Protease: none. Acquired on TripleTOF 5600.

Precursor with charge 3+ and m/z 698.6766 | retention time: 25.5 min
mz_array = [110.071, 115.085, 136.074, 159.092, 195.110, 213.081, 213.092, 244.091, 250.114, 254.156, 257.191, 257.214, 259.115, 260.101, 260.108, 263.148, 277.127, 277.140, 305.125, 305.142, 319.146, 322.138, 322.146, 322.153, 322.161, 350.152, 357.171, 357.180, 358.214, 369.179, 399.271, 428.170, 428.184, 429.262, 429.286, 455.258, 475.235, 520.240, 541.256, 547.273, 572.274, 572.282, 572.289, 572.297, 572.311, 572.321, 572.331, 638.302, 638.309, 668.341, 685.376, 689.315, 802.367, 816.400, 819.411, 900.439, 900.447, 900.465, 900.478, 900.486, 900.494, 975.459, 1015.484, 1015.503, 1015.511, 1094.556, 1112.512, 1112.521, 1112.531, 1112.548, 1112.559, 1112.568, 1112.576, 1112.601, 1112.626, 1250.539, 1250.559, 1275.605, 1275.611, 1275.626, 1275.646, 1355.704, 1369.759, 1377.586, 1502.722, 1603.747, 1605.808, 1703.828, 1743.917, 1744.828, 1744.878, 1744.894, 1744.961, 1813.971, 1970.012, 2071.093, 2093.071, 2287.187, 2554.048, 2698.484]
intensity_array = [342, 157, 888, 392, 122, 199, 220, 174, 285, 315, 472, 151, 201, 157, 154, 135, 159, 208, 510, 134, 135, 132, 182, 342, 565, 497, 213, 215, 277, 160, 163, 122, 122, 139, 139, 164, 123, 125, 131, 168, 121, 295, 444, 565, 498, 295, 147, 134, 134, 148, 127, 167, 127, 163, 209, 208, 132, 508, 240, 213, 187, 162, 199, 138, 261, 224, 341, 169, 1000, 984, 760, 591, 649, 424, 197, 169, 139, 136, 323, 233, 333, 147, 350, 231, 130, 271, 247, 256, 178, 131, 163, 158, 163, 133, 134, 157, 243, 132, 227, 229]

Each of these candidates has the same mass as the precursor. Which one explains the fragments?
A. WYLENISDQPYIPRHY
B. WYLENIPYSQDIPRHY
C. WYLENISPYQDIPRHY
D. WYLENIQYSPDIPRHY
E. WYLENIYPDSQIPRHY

E; WYLENIYPDSQIPRHY. Matched b and y ions: 11 for A, 12 for B, 11 for C, 11 for D and 14 for E.

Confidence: 99%
Explained peaks: 319.146 is y2, 475.235 is y3, 572.297 is y4, 685.376 is y5, 900.465 is y7, 1015.503 is y8, 1112.548 is y9, 1275.611 is y10, 638.309 is y10++, 1502.722 is y12, 816.400 is y13++, 1744.878 is y14, 350.152 is b2, 819.411 is b6, 668.341 is y5-NH3, 1094.556 is y9-H2O, 689.315 is b5-NH3, 802.367 is b6-NH3, 322.153 is a2, 357.180 is LEN internal, 428.184 is PDSQ internal, 520.240 is YLEN internal, 541.256 is PDSQI internal, 110.071 is immonium H, 136.074 is immonium Y, 159.092 is immonium W